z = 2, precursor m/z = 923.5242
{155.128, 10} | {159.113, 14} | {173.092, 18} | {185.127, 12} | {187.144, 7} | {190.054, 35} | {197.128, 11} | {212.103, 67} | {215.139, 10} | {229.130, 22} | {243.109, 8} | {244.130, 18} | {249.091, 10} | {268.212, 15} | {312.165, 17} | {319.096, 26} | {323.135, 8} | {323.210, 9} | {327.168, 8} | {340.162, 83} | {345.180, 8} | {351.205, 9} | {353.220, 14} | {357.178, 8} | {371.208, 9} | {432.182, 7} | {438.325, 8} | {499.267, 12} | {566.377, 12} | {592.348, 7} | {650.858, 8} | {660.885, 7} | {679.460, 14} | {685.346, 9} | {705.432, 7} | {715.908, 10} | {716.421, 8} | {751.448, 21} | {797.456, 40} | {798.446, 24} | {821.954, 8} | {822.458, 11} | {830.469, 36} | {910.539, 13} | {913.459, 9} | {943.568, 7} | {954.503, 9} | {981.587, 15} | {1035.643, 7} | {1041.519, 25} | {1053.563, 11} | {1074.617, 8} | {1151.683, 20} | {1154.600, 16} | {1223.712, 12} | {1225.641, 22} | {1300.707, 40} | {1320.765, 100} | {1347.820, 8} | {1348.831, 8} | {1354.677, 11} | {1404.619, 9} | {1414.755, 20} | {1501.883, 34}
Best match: SVPNQPSTNEILQAVLK[Label:13C(6)15N(2)]
Estimated confidence: 0.90
Formula: C74[13C]6H136N20[15N]2O27; Calculated monoisotopic mass: 1845.0087 Da; Precursor error: +13.6 ppm; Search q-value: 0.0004; Protein match: Proteasome adapter and scaffold protein ECM29 (ECPAS, Q5VYK3); Position in protein: 1606-1622; Neutral mass: 1845.034 Da; Order not shown by the fragments: S1-V2, P3-Q5, S7-T8, N9-I11, Q13-V15
Peak annotations:
m/z 155.128: y1
m/z 268.212: y2
m/z 566.377: y5
m/z 679.460: y6
m/z 1035.643: y9
m/z 1223.712: y11
m/z 1320.765: y12
m/z 660.885: y12++
m/z 830.469: y15++
m/z 715.908: y13-H2O++
m/z 821.954: y15-NH3++
m/z 159.113: a2
m/z 340.162: internal PNQ
m/z 357.178: internal NEI
m/z 822.458: y15-NH3++ M+1

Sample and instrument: The sample analysed here came from Homo sapiens. Conditions of this sample: strain: HAP1; material: cells; dose: 5 µM; time: 4 hours; extract: diGly (ubiquitin remnant) peptide enrichment. Proteins were subjected to digestion with trypsin. Measured on Q Exactive Plus (HCD).